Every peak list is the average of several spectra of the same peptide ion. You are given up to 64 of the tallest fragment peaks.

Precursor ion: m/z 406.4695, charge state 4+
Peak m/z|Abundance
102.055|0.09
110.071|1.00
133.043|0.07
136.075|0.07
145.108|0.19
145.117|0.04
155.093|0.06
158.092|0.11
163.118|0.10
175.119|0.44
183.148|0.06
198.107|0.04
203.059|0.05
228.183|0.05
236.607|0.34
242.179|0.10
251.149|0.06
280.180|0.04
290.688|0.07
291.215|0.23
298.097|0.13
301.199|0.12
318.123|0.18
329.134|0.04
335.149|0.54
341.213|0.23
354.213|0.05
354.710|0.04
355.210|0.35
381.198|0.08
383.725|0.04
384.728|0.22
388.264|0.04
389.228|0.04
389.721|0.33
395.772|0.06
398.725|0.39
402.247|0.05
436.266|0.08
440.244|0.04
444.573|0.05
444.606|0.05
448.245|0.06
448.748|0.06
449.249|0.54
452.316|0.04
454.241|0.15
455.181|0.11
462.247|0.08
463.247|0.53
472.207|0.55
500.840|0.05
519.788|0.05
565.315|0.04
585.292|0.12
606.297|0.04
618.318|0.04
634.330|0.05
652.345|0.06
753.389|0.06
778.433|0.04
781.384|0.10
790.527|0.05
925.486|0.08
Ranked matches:
1. (itraq4)-YK(itraq4)ESELIHC(cam)R [99%]
PTMs: an iTRAQ 4-plex tag on the N-terminus, an iTRAQ 4-plex tag on K2 and carbamidomethylation on C9
Elemental formula: C65[13C]6H115N19[15N]2O20S
Monoisotopic mass: 1621.8490 Da
Assignments:
E immonium 102.055
H immonium 110.071
C(cam) immonium 133.043
Y immonium 136.075
intact tag 145.108
y1-NH3 158.092
y1 175.119
y3^2+ 236.607
internal-IH 251.149
a1 280.180
b2^2+ 290.688
internal-HC(cam) 298.097
y2-NH3 318.123
y2 335.149
b3^2+ 355.210
b4-H2O^2+ 389.721
b4^2+ 398.725
internal-K(itraq4)E 402.247
b5-H2O^2+ 454.241
y3-NH3 455.181
b5^2+ 463.247
y3 472.207
b6^2+ 519.788
y4 585.292
internal-K(itraq4)ESE 618.318
b4-H2O 778.433
b5 925.486

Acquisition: The sample was obtained from Arabidopsis thaliana. The fragmentation method was HCD.